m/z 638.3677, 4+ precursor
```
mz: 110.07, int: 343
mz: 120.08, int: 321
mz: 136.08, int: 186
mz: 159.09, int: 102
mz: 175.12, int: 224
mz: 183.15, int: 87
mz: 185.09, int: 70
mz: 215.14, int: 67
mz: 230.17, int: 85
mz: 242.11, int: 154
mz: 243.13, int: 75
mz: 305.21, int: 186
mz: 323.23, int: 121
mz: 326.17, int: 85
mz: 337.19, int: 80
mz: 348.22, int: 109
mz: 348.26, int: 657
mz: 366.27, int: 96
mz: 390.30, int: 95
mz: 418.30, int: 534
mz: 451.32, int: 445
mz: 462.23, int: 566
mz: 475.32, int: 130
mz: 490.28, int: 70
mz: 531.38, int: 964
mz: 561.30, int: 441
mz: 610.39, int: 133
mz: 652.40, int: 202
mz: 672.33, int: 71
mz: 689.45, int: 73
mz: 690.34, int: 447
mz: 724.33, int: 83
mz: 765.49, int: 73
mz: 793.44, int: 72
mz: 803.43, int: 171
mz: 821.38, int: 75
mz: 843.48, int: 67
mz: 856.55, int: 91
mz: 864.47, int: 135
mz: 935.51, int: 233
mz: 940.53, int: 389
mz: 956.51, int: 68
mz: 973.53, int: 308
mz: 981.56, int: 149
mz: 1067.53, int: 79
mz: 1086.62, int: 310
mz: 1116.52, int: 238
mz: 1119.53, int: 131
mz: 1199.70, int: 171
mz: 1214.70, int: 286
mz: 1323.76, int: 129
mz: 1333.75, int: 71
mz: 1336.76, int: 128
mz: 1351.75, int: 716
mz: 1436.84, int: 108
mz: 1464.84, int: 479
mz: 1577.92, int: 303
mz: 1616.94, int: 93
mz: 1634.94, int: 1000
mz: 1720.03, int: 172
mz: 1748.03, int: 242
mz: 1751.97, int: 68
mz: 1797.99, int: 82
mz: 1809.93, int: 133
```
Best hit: (tmtpro)-ILPLDGTAEHLLGLLEVGTER
Chance of being right: 0.99
Runners-up: none found
Mods: a TMTpro tag on the N-terminus
Monoisotopic mass: 2549.4389 Da
Mass error: +1.1 ppm
Share of listed intensity explained: 65%
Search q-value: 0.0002
Neutral mass: 2549.442 Da
Residues whose order the peaks leave open: P3-L4, G6-E9, G18-E20
Peaks accounted for:
- imm. H, 110.07
- y1+, 175.12
- internal LE-CO, 215.14
- internal LE, 243.13
- cleaved tag, 305.21
- internal PLD, 326.17
- a1+, 390.30
- b1+, 418.30
- y4+, 462.23
- b2+, 531.38
- y5+, 561.30
- y6-H2O+, 672.33
- y6+, 690.34
- y7+, 803.43
- b5+, 856.55
- y9-NH3+, 956.51
- y9+, 973.53
- y10+, 1086.62
- y11+, 1199.70
- b9+, 1214.70
- a10+, 1323.76
- b10-H2O+, 1333.75
- y12+, 1336.76
- b10+, 1351.75
- a11+, 1436.84
- b11+, 1464.84
- b12+, 1577.92
- b13-H2O+, 1616.94
- b13+, 1634.94
- a14+, 1720.03
- b14+, 1748.03
- y17+, 1809.93

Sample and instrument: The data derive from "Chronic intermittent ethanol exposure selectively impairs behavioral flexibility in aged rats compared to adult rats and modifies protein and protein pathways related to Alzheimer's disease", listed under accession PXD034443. organism=Rattus norvegicus. The peptides result from digestion with trypsin. For these measurements the instrument was Q Exactive HF.